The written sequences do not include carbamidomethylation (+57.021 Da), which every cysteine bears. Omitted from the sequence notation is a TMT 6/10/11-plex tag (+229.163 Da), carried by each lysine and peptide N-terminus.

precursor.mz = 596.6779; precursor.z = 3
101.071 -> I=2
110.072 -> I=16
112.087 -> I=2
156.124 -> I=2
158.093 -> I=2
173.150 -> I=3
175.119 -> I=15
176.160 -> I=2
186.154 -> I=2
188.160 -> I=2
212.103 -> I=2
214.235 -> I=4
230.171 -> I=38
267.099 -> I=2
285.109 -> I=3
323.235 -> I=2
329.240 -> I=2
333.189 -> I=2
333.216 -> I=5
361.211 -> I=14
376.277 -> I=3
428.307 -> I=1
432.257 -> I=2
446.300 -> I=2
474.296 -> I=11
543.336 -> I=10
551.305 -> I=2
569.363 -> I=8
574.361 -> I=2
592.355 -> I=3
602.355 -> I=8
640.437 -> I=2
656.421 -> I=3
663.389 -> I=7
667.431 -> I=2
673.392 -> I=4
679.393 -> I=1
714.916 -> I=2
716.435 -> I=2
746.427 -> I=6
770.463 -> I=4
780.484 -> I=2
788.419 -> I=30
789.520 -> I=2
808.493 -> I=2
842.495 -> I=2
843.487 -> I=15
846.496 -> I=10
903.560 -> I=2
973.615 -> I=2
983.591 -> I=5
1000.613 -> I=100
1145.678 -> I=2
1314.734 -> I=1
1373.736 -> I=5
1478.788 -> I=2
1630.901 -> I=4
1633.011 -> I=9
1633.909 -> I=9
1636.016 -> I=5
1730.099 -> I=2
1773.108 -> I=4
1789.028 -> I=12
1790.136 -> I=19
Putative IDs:
1. MLQADPNKVSAR [0.99]
Modified residues: only the fixed ones
Theoretical neutral mass: 1787.0129 Da
Mass error: -0.6 ppm
Explained intensity: 57%
Cleavages seen: 10 of 11
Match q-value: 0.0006
Neutral mass: 1787.012 Da
Residues the ladder does not order: S10-A11
Annotated peaks:
175.119 → y1
333.189 → y3
432.257 → y4
789.520 → y5
903.560 → y6
1000.613 → y7
1314.734 → y10
361.211 → b1
474.296 → b2
602.355 → b3
673.392 → b4
788.419 → b5
158.093 → y1-NH3
983.591 → y7-NH3
333.216 → a1
446.300 → a2
574.361 → a3
212.103 → int. PN
569.363 → int. PNK
101.071 → immonium Q
112.087 → immonium R-NH3
230.171 → tag ion

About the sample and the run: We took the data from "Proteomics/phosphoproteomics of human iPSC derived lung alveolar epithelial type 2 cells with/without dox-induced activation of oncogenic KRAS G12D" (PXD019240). Sample source (organism): Homo sapiens. Proteins were proteolysed with trypsin. Instrument | Q Exactive HF-X. Where isotope peaks gave a fragment's charge, it was converted to its singly charged m/z.